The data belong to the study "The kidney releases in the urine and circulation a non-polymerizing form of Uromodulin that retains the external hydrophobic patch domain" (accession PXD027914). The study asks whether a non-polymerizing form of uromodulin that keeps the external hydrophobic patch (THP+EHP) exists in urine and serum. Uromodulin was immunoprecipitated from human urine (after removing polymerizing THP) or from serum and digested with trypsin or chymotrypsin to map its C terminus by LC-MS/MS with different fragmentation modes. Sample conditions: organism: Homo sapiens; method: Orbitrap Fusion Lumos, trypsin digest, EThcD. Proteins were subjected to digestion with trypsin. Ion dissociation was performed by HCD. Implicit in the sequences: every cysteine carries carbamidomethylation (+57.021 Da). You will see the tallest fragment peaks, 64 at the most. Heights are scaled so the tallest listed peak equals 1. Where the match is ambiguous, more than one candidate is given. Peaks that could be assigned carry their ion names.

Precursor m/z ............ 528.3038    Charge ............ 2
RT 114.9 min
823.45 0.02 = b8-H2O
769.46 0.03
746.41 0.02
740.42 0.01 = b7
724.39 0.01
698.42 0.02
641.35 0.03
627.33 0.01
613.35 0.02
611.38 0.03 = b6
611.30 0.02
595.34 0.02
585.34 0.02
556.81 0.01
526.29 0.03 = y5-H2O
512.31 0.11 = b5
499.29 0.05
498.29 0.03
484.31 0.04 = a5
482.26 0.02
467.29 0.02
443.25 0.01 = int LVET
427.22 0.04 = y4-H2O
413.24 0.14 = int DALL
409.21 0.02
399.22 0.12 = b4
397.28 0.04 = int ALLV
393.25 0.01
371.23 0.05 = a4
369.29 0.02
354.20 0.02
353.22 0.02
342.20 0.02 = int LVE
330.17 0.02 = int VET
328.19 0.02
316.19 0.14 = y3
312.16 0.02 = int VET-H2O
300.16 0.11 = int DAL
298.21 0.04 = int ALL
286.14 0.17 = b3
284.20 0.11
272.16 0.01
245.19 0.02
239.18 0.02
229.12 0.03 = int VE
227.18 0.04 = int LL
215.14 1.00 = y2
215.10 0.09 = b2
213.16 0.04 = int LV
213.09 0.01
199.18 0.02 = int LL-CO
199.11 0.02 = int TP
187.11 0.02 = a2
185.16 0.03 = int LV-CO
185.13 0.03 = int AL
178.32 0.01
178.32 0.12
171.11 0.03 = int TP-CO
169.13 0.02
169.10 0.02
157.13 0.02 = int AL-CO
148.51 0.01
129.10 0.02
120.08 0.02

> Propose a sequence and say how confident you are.
VDALLVETPV
P(correct): 0.99
Also possible: none close

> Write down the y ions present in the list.
y2 and y3.

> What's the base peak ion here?
m/z 215.14 is labelled y2, which refers to the last 2 residues (PV), charge 1+.